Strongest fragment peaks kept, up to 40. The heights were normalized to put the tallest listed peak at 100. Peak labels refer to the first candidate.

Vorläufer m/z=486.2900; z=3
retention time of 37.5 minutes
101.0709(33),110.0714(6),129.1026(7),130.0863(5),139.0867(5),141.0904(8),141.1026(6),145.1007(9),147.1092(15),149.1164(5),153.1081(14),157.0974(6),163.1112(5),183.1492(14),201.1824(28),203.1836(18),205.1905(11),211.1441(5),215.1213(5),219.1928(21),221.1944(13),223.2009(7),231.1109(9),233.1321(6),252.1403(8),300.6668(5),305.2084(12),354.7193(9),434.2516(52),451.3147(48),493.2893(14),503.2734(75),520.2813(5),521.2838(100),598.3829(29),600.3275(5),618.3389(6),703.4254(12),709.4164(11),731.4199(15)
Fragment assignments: 451.3147 is y1+ +K(itraq8), 598.3829 is y2+ +F, 434.2516 is b1+ +(itraq8)-E, 521.2838 is b2+ +S, 618.3389 is b3+ +P, 731.4199 is b4+ +L, 709.4164 is y3-NH3+, 503.2734 is b2-H2O+, 600.3275 is b3-H2O+, 493.2893 is a2+, 703.4254 is a4+, 183.1492 is internal PL-CO, 211.1441 is internal PL, 101.0709 is immonium Q, 305.2084 is whole tag
Call: (itraq8)-ESPLQFK(itraq8) - 99%
PTMs: an iTRAQ 8-plex tag on the N-terminus and an iTRAQ 8-plex tag on K7
Monoisotopic mass: 1455.8547 Da
Error: -4.5 ppm
Bond coverage: 6 of 6
Measured neutral mass: 1455.848 Da
Order not fixed by the main ion series: none

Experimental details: The sample under study is from Capra hircus. The sample: strain: Anhui white goat; material: ovary; itraq mix: prepubertal and pubertal ovaries. Digestion protease: trypsin. The instrument used was Q Exactive HF.